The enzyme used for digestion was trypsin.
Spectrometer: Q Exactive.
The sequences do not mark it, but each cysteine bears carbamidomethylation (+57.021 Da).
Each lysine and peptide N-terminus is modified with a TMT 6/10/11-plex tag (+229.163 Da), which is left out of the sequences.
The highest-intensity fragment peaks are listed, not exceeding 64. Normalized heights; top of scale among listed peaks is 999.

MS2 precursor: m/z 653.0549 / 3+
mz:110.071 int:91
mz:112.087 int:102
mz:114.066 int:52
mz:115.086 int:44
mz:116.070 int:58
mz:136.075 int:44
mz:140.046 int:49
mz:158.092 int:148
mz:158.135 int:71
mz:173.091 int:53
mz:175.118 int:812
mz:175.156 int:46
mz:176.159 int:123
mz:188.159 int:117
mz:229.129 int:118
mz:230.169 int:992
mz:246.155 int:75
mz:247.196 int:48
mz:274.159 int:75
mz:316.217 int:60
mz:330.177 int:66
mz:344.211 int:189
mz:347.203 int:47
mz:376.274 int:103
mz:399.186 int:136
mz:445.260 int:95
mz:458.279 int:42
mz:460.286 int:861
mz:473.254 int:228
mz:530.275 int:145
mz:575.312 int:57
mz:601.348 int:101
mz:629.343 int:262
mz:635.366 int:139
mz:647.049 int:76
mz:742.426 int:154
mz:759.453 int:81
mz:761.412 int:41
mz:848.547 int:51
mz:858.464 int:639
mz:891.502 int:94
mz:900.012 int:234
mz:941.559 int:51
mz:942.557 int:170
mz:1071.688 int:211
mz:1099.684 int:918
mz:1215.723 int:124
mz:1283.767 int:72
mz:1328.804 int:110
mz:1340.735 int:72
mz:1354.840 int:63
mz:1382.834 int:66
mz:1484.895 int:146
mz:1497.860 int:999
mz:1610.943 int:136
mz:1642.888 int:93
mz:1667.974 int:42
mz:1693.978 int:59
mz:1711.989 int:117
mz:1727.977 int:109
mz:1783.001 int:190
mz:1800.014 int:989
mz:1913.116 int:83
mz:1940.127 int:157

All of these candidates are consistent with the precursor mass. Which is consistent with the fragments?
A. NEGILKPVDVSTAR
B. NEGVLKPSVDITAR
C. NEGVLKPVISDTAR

B

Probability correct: 0.99
Peak annotations:
| m/z | ion |
|---|---|
| 112.087 | immonium R-NH3 |
| 158.092 | y1-NH3 |
| 173.091 | TA internal |
| 175.118 | y1 |
| 229.129 | y2-NH3 |
| 230.169 | whole tag |
| 246.155 | y2 |
| 316.217 | a1 |
| 330.177 | y3-NH3 |
| 344.211 | b1 |
| 347.203 | y3 |
| 399.186 | PSVD internal |
| 445.260 | a2 |
| 460.286 | y4 |
| 473.254 | b2 |
| 530.275 | b3 |
| 575.312 | y5 |
| 601.348 | a4 |
| 629.343 | b4 |
| 647.049 | precursor-H2O 3+ |
| 742.426 | b5 |
| 761.412 | y7 |
| 858.464 | y8 |
| 1071.688 | a6 |
| 1099.684 | b6 |
| 1215.723 | y9 |
| 1283.767 | b8 |
| 1328.804 | y10 |
| 1354.840 | a9 |
| 1382.834 | b9 |
| 1484.895 | y12 |
| 1497.860 | b10 |
| 1610.943 | b11 |
| 1693.978 | b12-H2O |
| 1711.989 | b12 |